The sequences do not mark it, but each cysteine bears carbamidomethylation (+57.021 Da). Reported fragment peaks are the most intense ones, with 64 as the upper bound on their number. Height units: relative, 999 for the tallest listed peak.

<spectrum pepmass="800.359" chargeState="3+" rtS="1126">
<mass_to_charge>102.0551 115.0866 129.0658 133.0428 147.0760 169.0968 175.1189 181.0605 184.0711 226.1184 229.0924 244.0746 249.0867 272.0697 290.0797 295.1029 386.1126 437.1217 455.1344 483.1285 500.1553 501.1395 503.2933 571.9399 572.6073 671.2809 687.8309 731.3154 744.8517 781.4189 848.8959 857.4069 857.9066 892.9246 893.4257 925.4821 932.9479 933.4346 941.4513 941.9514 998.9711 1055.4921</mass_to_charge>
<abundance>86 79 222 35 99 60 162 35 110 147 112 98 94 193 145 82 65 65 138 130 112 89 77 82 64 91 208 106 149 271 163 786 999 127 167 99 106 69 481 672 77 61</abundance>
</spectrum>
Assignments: 175.1189: y1 +R, 503.2933: y4 +VQT, 687.8309: y13++, 744.8517: y14++ +N, 857.4069: y16++ +PQ, 892.9246: y17++ +A, 941.4513: y18++ +P, 1055.4921: y20++ +NN, 290.0797: b2 +EC, 925.4821: y8-NH3, 848.8959: y16-NH3++, 272.0697: b2-H2O, 386.1126: b3-H2O, 500.1553: b4-H2O, 501.1395: b4-NH3, 102.0551: a1, 129.0658: internal GA, 169.0968: internal PA, 226.1184: internal PQ, 229.0924: internal NN, 133.0428: immonium C(cam), 857.9066: y16++ isotope, 893.4257: y17++ isotope, 941.9514: y18++ isotope
Suggested sequence: ECNNPAPQNGGASCPGREVQTR
Certainty: 90%
Other candidates: -
Calculated monoisotopic mass: 2398.0502 Da
Bonds covered: 8 of 21
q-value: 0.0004
Organism: Equus caballus
Order not shown by the fragments: E1-C2, P7-Q8, G10-E18, V19-T21

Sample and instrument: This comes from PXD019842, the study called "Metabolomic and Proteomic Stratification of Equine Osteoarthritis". The sample originates from Equus caballus. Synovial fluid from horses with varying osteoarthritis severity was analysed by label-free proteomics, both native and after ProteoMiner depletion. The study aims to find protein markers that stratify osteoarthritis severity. Experimental condition: material: synovial fluid; extract: ProteoMiner depleted. For digestion, trypsin was used. Instrument | Q Exactive.